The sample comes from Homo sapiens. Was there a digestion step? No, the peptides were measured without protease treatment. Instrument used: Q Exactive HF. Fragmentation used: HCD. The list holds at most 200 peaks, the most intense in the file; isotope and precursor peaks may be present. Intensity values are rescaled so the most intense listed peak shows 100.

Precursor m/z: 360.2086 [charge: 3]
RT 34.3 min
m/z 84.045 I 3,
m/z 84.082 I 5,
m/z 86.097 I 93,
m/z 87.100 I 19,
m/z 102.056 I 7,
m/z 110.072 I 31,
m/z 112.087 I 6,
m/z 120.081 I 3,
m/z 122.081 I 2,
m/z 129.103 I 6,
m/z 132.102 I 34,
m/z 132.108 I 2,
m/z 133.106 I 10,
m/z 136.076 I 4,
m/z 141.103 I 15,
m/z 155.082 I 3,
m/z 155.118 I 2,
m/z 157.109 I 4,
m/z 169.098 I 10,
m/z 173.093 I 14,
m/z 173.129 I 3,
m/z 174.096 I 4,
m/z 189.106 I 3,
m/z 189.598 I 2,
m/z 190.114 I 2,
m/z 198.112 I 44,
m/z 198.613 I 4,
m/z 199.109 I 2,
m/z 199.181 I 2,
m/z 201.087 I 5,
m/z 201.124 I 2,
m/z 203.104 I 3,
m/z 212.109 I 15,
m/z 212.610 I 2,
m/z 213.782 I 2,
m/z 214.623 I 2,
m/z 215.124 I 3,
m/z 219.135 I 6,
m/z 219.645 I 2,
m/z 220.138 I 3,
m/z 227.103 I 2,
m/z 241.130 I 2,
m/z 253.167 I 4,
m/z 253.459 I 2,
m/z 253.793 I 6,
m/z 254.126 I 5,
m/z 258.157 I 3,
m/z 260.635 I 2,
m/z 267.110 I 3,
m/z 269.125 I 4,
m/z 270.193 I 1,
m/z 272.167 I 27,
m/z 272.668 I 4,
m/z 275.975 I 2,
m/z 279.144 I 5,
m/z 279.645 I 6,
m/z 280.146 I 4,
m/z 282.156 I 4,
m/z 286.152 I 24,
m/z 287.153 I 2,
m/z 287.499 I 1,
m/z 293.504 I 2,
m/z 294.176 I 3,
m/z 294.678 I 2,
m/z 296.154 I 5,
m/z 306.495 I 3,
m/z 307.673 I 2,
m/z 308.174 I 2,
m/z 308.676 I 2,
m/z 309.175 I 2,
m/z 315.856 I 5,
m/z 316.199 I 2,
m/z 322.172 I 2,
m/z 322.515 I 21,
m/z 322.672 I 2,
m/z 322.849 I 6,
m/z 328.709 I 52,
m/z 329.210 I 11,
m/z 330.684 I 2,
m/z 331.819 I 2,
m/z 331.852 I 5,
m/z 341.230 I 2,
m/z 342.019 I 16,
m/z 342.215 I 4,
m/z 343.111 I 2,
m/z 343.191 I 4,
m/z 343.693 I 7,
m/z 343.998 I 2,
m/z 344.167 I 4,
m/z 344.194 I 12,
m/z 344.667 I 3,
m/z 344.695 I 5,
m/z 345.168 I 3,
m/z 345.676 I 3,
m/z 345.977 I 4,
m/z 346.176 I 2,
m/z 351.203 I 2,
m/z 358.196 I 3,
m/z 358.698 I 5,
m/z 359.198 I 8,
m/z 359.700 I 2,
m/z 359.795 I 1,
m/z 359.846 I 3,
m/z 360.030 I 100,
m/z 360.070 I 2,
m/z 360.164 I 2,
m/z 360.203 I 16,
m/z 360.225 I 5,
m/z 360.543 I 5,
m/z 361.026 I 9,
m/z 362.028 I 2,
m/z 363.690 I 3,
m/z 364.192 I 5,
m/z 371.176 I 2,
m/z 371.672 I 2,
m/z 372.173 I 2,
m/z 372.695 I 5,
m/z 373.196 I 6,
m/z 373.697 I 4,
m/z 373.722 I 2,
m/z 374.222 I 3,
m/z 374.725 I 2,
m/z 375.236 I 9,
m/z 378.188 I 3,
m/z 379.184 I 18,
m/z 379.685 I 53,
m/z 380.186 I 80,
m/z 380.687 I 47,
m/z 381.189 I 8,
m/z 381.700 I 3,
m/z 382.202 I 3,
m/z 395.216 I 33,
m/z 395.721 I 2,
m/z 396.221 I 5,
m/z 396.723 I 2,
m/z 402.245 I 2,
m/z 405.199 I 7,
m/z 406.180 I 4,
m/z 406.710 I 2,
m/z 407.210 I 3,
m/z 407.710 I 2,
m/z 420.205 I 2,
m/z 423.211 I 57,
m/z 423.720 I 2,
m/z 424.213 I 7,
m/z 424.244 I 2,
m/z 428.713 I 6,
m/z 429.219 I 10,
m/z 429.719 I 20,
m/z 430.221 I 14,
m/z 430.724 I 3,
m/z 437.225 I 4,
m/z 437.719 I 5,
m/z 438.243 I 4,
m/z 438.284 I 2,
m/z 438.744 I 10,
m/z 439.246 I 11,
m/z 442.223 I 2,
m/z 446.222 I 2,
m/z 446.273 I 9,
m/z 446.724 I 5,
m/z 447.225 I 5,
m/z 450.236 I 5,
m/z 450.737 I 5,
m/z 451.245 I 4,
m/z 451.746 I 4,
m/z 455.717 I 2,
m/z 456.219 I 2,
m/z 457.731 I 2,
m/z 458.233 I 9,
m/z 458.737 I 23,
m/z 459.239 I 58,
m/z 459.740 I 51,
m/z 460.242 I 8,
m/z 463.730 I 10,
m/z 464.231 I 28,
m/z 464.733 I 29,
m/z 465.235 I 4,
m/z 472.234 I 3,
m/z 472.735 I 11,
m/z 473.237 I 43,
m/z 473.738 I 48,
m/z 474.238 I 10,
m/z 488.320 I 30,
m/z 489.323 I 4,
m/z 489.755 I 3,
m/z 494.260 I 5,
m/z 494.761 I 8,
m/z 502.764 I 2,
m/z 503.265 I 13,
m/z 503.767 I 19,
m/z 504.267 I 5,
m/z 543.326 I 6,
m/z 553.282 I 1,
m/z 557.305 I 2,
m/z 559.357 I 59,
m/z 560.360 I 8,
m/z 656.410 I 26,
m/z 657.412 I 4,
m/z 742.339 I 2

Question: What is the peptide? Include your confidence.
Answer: REHPALRSL
Probability: 0.99

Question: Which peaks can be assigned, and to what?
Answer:
84.045	E-18 immonium
86.097	L/I immonium
87.100	L/I immonium iso1
102.056	E immonium
110.072	H immonium
112.087	R-17 immonium
132.102	y1
201.124	y2-18
203.104	b3-18(2+)
212.109	b3(2+)
212.610	b3(2+) iso1
219.135	y2
258.157	a2
260.635	b4(2+)
269.125	b2-17
286.152	b2
287.153	b2 iso1
296.154	b5(2+)
308.174	y8(3+)
328.709	y6(2+)
329.210	y6(2+) iso1
341.230	int ALR
343.693	b6-18(2+)
375.236	y3
395.216	a3
396.221	a3 iso1
405.199	b3-18
406.180	b3-17
423.211	b3
424.213	b3 iso1
438.284	int PALR
488.320	y4
489.323	y4 iso1
559.357	y5
560.360	y5 iso1
656.410	y6
657.412	y6 iso1